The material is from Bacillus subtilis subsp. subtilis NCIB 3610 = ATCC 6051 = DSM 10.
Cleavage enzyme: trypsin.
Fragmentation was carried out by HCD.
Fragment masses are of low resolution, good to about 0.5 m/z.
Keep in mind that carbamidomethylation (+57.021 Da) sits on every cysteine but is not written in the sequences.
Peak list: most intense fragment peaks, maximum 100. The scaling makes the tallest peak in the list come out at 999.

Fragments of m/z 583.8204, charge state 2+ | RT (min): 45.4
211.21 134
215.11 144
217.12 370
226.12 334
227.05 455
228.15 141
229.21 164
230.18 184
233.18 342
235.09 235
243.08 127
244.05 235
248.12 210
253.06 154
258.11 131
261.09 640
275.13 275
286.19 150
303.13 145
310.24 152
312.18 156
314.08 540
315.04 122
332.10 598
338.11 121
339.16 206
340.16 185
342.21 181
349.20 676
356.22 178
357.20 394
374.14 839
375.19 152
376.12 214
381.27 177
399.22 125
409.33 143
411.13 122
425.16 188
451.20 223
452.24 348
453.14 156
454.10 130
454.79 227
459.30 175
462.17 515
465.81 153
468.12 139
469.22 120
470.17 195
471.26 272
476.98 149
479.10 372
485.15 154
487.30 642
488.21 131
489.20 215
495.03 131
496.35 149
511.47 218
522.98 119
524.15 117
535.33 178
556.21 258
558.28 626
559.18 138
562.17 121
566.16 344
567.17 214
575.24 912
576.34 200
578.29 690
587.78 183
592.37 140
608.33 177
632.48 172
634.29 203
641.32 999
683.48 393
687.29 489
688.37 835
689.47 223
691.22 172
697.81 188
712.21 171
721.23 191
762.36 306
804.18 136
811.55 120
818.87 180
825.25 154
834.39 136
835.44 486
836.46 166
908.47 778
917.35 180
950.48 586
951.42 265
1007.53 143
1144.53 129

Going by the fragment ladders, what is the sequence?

The uncharged mass of the precursor at m/z 583.8204 (2+) is 1165.626 Da.

Starting from water plus a proton (19.018), the y series reads from the C-terminus:
y2 248.12: +229.10 = possibly D + N, or K/Q + T (order not shown)
y3 349.20: +101.08 = T
y4 462.17: +112.97 = L/I
y6 688.37: +226.20 = possibly E + P, or L/I + L/I (order not shown)
y7 835.44: +147.07 = F
y8 950.48: +115.04 = D
Last y -> MH+ (whole peptide): 216.15 = possibly D + T, or E + S (order not shown)

b series from the N-terminal end, starting value H+ (1.007):
b2 217.12: +216.11 = possibly D + T, or E + S (order not shown)
b3 332.10: +114.98 = D
b4 479.10: +147.00 = F

From these steps alone: [gap 216.11]DF[gap 226.20]LT[gap 229.10]. L = Leu or Ile.

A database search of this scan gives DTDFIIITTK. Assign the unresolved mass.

- DT: calculated 216.075, observed 216.11
- II: calculated 226.168, observed 226.20
- TK: calculated 229.143, observed 229.10
Peptide mass: 1165.623 Da (calculated).

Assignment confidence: 99%
Ion assignments:
- b2, 217.12
- y2, 248.12
- b3-H2O, 314.08
- b3, 332.10
- y3, 349.20
- y4, 462.17
- b4, 479.10
- b6-H2O, 687.29
- y6, 688.37
- y6+i, 689.47
- y7, 835.44
- y7+i, 836.46
- y8, 950.48
- y8+i, 951.42